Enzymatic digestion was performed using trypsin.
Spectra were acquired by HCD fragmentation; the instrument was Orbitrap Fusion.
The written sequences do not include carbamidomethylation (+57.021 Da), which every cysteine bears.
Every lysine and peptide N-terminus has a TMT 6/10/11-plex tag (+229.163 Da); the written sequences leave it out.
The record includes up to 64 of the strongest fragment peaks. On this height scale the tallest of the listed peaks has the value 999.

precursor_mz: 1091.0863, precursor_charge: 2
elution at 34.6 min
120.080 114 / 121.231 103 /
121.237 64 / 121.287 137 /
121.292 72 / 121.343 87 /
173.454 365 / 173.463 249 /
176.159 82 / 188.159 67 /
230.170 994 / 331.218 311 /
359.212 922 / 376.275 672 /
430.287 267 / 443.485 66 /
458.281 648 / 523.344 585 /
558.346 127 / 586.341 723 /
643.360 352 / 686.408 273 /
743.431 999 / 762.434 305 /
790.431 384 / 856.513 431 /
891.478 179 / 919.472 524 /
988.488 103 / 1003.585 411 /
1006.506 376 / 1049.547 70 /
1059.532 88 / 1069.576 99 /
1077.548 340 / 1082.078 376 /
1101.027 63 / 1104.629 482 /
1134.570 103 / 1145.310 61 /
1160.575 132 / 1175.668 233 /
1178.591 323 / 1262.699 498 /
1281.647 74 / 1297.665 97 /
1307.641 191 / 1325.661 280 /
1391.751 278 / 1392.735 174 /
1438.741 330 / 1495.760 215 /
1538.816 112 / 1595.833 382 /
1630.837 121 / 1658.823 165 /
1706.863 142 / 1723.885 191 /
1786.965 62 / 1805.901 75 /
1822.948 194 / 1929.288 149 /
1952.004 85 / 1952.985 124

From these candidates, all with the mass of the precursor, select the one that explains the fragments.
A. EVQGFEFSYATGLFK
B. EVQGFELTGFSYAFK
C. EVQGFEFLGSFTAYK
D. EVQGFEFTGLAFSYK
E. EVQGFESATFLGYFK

E; EVQGFESATFLGYFK.

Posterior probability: 99%
Annotation: 120.08 (imm(F)), 230.17 (whole tag), 331.22 (a1), 359.21 (b1), 376.28 (y1), 430.29 (a2), 458.28 (b2), 523.34 (y2), 558.35 (a3), 586.34 (b3), 643.36 (b4), 686.41 (y3), 743.43 (y4), 762.43 (a5), 790.43 (b5), 856.51 (y5), 891.48 (a6), 919.47 (b6), 988.49 (b7-H2O), 1003.59 (y6), 1006.51 (b7), 1049.55 (a8), 1059.53 (b8-H2O), 1077.55 (b8), 1082.08 (parent-H2O++), 1104.63 (y7), 1160.58 (b9-H2O), 1175.67 (y8), 1178.59 (b9), 1262.70 (y9), 1297.67 (a10), 1307.64 (b10-H2O), 1325.66 (b10), 1391.75 (y10), 1438.74 (b11), 1495.76 (b12), 1538.82 (y11), 1595.83 (y12), 1630.84 (a13), 1658.82 (b13), 1706.86 (y13-NH3), 1723.89 (y13), 1805.90 (b14), 1822.95 (y14)